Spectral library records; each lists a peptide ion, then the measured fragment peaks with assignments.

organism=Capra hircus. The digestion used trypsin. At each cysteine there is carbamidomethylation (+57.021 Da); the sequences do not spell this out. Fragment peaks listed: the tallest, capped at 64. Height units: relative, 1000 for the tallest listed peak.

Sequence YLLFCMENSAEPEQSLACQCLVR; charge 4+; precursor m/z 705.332
56.05   117; 60.04   188 Imm-S; 70.03   71; 70.07   300 Imm-P; 84.04   180 Imm-E-H2O; 86.10   1000 Imm-L/I; 87.05   114 Imm-N; 87.10   151 Imm-L/I isotope;
89.07   85; 101.07   193 Imm-Q; 102.05   325 Imm-E; 104.05   146 Imm-M; 116.02   82; 116.07   76; 121.05   64; 133.04   138 Imm-C(cam);
136.08   426 Imm-Y; 167.09   65; 175.12   466 y1; 178.06   69; 199.11   83 internal-EP-CO; 201.09   76 internal-AE; 202.08   78 internal-NS; 209.09   62 internal-EP-H2O;
227.10   285 internal-EP; 244.13   155; 249.16   558 a2; 274.18   260 y2; 277.15   535 b2; 329.18   60 internal-QSL; 338.18   62 y5 2+; 355.16   398 internal-PEQ;
387.27   99 y3; 390.24   194 b3; 418.20   190 y6 2+; 421.19   94 internal-LFC; 424.18   184; 442.19   70 internal-PEQS; 453.72   180 y7 2+; 462.17   70;
509.31   90; 537.29   76; 547.30   183 y4; 555.28   119 internal-PEQSL; 570.74   97; 571.25   118; 572.24   61; 579.74   72;
580.25   79; 583.85   61; 675.36   163 y5; 676.35   63; 697.34   76 b5; 699.48   74; 709.00   65; 722.34   68 y12-NH3 2+;
730.85   442 y12 2+; 737.34   66; 829.38   63; 835.38   373 y6; 906.42   253 y7; 908.41   64; 1019.51   69 y8; 1106.53   87 y9
Conf.: 90%